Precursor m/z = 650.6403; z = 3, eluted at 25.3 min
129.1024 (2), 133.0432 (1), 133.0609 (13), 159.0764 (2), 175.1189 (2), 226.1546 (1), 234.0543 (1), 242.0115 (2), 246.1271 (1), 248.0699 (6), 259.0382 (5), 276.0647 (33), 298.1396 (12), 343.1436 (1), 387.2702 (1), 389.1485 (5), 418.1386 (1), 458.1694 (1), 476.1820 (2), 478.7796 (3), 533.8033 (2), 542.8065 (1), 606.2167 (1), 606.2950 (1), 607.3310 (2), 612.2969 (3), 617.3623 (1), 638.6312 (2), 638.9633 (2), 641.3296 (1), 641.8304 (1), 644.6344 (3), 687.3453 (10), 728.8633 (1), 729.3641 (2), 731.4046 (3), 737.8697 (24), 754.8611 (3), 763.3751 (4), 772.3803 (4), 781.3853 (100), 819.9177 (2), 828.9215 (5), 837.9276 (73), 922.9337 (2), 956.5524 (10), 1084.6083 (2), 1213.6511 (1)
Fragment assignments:
mz,ion
781.3853,y13^2+
837.9276,y14^2+
276.0647,b2
737.8697,y12^2+
956.5524,y8
687.3453,y11^2+
248.0699,a2
828.9215,y14-H2O^2+
389.1485,b3
772.3803,y13-H2O^2+
644.6344,precursor-H2O^3+
478.7796,y8^2+
612.2969,y15^3+
731.4046,y6
607.3310,y10^2+
533.8033,y9-H2O^2+
175.1189,y1
1084.6083,y9
476.1820,b4
729.3641,y12-H2O^2+ isotope
728.8633,y12-H2O^2+
226.1546,internal PK
387.2702,y3
418.1386,internal C[Carbamidomethyl]EQ
458.1694,b4-H2O
542.8065,y9^2+
133.0432,C(cam) immonium
617.3623,y5
1213.6511,y10
Peptide: DC[Carbamidomethyl]LSTC[Carbamidomethyl]EQPKNTEVLR
Confidence in the match: very strong
Mods: carbamidomethylation on C2 and carbamidomethylation on C6
Molecular formula: C78H132N24O30S2
Theoretical neutral mass: 1948.8983 Da
Error: +0.4 ppm
Explained intensity: 84%
Bond coverage: 12 of 15
Neutral mass: 1948.899 Da
Stretches of unproven order: P9-K10, T12-E13, V14-L15

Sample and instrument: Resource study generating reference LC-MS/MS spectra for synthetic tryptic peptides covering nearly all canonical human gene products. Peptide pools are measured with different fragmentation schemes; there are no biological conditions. Experimental condition: run type: standard. MS2 fragmentation method: HCD. Sample: chemically synthesised peptides.